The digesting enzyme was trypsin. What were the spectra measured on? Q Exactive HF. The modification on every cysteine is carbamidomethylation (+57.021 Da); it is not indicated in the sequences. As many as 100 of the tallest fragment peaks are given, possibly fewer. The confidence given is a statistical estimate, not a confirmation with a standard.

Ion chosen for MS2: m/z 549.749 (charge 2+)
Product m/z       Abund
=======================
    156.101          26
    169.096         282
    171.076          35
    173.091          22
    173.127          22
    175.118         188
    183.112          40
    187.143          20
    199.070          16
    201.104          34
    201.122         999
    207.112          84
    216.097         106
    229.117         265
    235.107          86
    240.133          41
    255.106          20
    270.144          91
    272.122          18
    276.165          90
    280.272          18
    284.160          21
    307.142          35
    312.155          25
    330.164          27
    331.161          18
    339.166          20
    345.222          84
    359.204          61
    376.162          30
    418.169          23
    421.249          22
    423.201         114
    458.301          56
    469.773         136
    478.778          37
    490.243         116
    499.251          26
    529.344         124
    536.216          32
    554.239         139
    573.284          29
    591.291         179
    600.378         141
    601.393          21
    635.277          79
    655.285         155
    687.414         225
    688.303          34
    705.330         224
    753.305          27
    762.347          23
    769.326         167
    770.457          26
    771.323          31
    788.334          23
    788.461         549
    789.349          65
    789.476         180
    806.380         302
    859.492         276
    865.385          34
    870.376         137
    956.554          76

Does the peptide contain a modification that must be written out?
Yes, oxidation on M7.

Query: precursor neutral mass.
1097.483 Da [(m/z − 1.00728) × 2].

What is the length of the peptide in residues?
It contains 9 residues.

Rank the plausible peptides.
{"DLTNTMM[+15.9949]TR": "very likely"}

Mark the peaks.
175.12 = y1+; 201.12 = a2+; 229.12 = b2+; 276.17 = y2+; 312.16 = b3-H2O+; 330.16 = b3+; 359.20 = y3-CH4SO+; 376.16 = y6-H2O++; 423.20 = y3+; 490.24 = y4-CH4SO+; 554.24 = y4+; 591.29 = y5-CH4SO+; 655.29 = y5+; 705.33 = y6-CH4SO+; 769.33 = y6+; 806.38 = y7-CH4SO+; 870.38 = y7+

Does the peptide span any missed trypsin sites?
No.

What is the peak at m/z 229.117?
m/z 229.117 represents b2+, namely the first 2 residues (DL), charge 1+.

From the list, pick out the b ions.
b2 and b3.